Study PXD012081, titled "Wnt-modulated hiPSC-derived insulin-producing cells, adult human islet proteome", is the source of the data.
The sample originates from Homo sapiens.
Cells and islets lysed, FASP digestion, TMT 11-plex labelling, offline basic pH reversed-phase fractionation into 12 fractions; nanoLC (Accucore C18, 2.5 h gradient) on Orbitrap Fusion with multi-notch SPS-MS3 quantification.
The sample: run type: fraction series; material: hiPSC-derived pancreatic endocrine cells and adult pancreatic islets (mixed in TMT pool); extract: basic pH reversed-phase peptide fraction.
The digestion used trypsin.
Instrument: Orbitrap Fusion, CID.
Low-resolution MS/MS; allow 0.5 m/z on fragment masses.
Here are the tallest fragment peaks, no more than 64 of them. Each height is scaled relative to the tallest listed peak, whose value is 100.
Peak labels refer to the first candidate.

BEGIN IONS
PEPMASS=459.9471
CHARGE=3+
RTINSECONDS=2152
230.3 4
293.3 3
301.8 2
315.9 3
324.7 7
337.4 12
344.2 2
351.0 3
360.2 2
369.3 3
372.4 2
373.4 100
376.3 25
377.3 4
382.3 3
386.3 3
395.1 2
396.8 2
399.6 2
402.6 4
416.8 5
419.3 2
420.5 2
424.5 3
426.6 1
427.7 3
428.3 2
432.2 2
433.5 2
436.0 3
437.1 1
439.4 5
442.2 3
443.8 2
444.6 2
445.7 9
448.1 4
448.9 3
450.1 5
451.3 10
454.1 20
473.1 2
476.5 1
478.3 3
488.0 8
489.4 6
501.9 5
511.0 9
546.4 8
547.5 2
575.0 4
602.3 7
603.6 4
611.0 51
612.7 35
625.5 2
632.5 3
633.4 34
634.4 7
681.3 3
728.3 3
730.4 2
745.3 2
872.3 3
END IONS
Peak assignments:
ion	m/z
b4²⁺	373.4
y4	633.4
y1	376.3
p-H2O³⁺	454.1
b6²⁺	445.7
y3	546.4
y4+i	634.4
y2	489.4
b7²⁺	501.9
y1+i	377.3
b1	386.3
y3+i	547.5
Candidate sequences:
#1 (tmt)-RPFDSGLK(tmt) (confidence 99%)
Calculated mass: 1376.8182 Da | Explained intensity: 47% | Bond coverage: 5 of 7 | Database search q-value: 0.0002 | Source protein: Isoform IIa of Prolyl 4-hydroxylase subunit alpha-2 (P4HA2, O15460-2) | Protein positions: 436-443 | Taxon: Homo sapiens | Neutral mass: 1376.819 Da